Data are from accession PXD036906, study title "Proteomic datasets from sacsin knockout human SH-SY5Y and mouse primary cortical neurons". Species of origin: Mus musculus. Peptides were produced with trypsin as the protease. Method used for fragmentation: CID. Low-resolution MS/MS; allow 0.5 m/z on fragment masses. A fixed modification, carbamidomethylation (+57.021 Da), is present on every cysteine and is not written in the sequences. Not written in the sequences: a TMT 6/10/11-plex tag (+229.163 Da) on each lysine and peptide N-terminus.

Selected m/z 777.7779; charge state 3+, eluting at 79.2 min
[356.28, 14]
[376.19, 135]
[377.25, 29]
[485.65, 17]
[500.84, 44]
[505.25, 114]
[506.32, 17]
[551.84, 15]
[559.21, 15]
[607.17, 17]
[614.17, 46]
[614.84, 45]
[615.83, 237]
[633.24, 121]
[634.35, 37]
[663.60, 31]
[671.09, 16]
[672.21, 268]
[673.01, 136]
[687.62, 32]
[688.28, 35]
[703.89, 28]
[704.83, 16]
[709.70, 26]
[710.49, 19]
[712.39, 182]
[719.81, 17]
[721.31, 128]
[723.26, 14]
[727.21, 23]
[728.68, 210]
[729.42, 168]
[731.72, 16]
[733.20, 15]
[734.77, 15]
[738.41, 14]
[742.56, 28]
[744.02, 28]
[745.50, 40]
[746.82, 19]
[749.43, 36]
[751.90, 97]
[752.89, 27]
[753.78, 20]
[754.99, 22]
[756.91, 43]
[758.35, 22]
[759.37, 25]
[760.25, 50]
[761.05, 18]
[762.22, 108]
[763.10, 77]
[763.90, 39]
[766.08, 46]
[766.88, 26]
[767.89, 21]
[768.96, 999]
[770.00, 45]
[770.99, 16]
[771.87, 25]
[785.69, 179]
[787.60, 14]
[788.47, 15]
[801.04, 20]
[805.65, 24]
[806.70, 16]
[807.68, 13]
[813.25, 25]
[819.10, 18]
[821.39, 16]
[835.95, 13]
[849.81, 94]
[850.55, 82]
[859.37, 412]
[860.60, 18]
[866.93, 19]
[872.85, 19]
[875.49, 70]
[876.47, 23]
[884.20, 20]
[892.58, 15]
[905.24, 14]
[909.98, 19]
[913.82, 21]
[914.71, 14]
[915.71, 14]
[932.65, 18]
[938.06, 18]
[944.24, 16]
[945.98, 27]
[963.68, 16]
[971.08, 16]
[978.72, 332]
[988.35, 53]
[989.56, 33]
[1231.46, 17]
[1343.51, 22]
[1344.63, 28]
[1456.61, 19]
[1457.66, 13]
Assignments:
376.19  y1 +K
505.25  y2 +E
633.24  y3 +Q
762.22  y4 +E
875.49  y5 +L
988.35  y6 +L
615.83  b11^2+
1343.51  b12 +I
672.21  b12^2+
728.68  b13^2+ +L
785.69  b14^2+ +L
849.81  b15^2+ +E
913.82  b16^2+ +Q
978.72  b17^2+ +E
377.25  y1 isotope
506.32  y2 isotope
634.35  y3 isotope
876.47  y5 isotope
Best candidate: ALSSAGGTENLILLEQEK, very high
PTMs: only the fixed ones
Error: +0.9 ppm
Explained intensity: 34%
Bond coverage: 7 of 17
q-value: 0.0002
Protein match: Beta-adducin (Add2, Q9QYB8)
Position in protein: 319-336
Organism: Mus musculus
Precursor neutral mass: 2330.312 Da
Stretches of unproven order: A1-L11